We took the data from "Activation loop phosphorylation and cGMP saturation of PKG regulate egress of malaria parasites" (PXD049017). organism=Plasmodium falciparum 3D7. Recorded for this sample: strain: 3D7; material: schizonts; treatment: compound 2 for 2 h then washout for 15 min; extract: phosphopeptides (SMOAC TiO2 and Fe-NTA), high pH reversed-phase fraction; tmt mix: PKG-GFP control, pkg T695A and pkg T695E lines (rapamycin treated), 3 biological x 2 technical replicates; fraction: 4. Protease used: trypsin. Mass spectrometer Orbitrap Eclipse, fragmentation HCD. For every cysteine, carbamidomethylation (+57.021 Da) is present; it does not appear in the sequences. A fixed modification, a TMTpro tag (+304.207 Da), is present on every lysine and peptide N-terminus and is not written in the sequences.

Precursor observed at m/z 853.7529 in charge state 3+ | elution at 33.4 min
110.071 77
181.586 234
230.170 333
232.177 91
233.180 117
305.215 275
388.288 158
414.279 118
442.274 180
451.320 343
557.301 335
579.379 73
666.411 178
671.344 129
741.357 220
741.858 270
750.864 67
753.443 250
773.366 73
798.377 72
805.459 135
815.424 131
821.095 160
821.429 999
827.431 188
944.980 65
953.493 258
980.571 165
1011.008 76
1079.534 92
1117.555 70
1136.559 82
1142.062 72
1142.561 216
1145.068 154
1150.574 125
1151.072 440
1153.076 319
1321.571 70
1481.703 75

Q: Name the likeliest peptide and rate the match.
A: HDNLS[Phospho]NRENDNISSQK
Conf.: 99%
Not ruled out: none found

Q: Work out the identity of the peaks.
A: y1 at 451.32 | y2 at 579.38 | y3 at 666.41 | y4 at 753.44 | y6 at 980.57 | b1 at 442.27 | b2 at 557.30 | b3 at 671.34 | b10-98 at 1481.70 | b10-98(2+) at 741.36 | b11-98(2+) at 798.38 | a1 at 414.28 | precursor-98(3+) at 821.10 | imm(H) at 110.07 | whole tag at 305.22 | b10-98(2+) iso1 at 741.86

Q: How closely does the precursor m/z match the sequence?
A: The deviation from the calculated m/z of 853.7530 is -0.1 ppm.